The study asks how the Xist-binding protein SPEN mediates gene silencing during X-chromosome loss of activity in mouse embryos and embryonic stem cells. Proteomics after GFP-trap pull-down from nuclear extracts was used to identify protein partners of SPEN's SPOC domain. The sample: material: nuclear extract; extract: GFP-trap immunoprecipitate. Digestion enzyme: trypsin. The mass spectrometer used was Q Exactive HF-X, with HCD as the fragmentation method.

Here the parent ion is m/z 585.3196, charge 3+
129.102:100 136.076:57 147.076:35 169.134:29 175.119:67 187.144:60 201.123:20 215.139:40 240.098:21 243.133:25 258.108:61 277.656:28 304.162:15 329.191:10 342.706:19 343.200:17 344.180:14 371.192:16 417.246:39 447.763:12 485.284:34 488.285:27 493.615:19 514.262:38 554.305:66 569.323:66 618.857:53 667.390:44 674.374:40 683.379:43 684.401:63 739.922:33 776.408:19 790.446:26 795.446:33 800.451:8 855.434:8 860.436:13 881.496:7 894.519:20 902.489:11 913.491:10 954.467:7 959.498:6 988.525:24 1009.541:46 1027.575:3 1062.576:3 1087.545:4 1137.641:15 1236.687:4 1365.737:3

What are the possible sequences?
SSTLEVKDVQLHLER 99%

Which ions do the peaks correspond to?
175.119 y1, 304.162 y2, 417.246 y3, 554.305 y4, 277.656 y4^2, 667.390 y5, 795.446 y6, 894.519 y7, 447.763 y7^2, 1009.541 y8, 1137.641 y9, 569.323 y9^2, 618.857 y10^2, 1365.737 y11, 683.379 y11^2, 739.922 y12^2, 493.615 y12^3, 790.446 y13^2, 860.436 b8, 959.498 b9, 674.374 y11-H2O^2, 258.108 b3-H2O, 371.192 b4-H2O, 147.076 a2, 187.144 internal TL-CO, 215.139 internal TL, 243.133 internal LE, 343.200 internal VKD, 344.180 internal TLE